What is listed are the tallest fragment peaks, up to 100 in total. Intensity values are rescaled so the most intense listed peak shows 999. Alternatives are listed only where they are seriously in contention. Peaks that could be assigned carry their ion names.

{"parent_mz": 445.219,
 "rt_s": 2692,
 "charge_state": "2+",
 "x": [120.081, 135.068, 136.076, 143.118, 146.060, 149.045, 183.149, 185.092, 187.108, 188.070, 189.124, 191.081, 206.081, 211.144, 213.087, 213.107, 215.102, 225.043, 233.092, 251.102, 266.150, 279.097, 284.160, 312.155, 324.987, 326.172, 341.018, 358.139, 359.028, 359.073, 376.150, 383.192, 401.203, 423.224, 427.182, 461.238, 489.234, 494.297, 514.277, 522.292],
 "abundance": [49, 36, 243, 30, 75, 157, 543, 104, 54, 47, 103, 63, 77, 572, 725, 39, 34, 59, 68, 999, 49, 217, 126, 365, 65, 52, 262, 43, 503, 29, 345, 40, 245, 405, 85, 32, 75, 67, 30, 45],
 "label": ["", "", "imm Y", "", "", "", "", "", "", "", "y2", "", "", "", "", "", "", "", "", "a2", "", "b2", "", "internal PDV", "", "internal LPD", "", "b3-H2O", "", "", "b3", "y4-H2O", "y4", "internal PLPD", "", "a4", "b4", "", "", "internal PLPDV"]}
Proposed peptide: DYPLPDVA (90%)
Calculated monoisotopic mass: 888.4229 Da
Backbone bonds with an ion: 4 of 7
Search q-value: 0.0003
From protein: Cytochrome c oxidase subunit 4 isoform 1, mitochondrial (Cox4i1, P19783)
Residues: 43-50
Taxon: Mus musculus

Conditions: The analysed material came from Mus musculus. Recorded for this sample: material: kidney mitochondrial membranes; genotype: Ndufs4 knockout (-/-); health: Leigh syndrome model; time: age 4-5 weeks. Proteolysis: trypsin. Fragmentation: HCD; instrument: Q Exactive HF.